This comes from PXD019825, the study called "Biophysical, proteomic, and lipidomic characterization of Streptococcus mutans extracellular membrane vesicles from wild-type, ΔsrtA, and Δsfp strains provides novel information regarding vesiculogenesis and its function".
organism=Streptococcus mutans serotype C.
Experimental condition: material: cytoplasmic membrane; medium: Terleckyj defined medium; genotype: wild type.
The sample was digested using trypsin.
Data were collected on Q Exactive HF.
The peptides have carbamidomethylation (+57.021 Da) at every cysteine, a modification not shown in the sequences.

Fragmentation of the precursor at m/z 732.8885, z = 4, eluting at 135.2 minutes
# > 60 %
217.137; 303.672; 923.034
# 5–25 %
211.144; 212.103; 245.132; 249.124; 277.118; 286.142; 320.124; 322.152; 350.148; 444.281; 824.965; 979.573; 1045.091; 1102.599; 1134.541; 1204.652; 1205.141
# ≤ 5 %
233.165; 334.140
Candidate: MIFEGFDMLPVVKEDYSLLGVITRR
Confidence: fairly high
Alternatives: none in contention
Modifications: none; Chemical formula: C134H214N32O37S2; Theoretical neutral mass: 2927.5289 Da; Error: -1.4 ppm; Bonds covered: 7 of 24; Protein: CBS-HotDog domain-containing transcription factor SpxR (spxR, A0AAX1K305); Position in protein: 275-299; Neutral mass: 2927.525 Da
Fragment assignments:
211.144 → int. LP
217.137 → a2
245.132 → b2
249.124 → int. FE-CO
277.118 → int. FE
320.124 → int. GFD
334.140 → int. FEG
824.965 → y14^2+
923.034 → y16^2+
979.573 → y17^2+
1045.091 → y18^2+
1102.599 → y19^2+
1134.541 → b20-NH3^2+
1204.652 → y21^2+